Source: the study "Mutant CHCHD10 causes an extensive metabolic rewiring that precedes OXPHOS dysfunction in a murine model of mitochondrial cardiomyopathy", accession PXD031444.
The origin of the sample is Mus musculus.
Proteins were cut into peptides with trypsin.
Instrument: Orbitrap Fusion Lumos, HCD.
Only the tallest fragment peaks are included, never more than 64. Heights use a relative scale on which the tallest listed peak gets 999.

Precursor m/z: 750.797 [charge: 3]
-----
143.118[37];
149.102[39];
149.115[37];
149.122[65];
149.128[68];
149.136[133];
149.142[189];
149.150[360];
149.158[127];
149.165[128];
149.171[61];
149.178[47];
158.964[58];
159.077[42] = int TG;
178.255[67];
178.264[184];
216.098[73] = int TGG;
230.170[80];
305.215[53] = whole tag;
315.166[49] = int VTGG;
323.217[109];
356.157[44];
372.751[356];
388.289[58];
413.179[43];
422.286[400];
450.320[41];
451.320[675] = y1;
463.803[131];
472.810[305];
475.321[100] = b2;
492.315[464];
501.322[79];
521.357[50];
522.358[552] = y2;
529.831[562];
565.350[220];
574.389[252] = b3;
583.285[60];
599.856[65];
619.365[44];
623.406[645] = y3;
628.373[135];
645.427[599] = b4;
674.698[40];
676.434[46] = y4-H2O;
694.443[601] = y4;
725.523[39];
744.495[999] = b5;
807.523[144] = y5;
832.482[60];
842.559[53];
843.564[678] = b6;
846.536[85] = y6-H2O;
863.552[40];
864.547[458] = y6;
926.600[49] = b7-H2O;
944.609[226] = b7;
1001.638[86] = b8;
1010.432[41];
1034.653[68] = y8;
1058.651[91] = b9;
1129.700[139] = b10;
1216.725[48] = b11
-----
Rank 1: [+304.2071]-GLVAVVTGGASGLGLATAK[+304.2071] [99%]
Formula: C88[13C]14H178N22[15N]4O29
Calculated monoisotopic mass: 2249.3604 Da
Protein: 3-hydroxyacyl-CoA dehydrogenase type-2 (Hsd17b10, A2AFQ2)
Location: 10-28
Taxon: Mus musculus
Residues whose order the peaks leave open: G1-L2, G12-L13